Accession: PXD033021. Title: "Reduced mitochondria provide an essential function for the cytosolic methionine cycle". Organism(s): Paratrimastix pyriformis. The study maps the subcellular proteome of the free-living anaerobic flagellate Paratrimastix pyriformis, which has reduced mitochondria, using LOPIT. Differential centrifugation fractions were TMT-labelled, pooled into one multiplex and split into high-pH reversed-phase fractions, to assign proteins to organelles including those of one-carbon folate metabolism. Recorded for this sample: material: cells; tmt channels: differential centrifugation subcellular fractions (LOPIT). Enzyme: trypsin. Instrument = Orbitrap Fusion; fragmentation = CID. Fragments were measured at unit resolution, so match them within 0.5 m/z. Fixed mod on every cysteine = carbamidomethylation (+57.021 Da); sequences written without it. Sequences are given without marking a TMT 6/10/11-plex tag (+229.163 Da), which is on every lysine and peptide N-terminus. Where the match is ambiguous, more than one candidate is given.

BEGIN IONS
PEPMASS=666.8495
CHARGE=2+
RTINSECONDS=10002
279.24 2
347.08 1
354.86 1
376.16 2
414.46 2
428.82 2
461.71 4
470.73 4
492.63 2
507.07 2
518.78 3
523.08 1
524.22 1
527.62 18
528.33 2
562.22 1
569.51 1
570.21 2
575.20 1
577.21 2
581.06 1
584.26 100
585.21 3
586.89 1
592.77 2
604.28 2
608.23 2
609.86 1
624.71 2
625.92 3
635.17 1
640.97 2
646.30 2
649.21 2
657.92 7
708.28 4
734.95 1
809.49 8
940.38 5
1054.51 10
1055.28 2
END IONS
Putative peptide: AIYMTMNLF (confidence 99%)
PTMs: only the fixed ones
Molecular formula: C59[13C]4H98N11[15N]O15S2
Theoretical neutral mass: 1331.6821 Da
Bonds covered: 6 of 8
Organism: Paratrimastix pyriformis
Peptide ends: one end was not made by the enzyme
Assignments: b2 414.46, b3 577.21, b4 708.28, b5 809.49, b6 940.38, b7 1054.51, precursor-H2O^2 657.92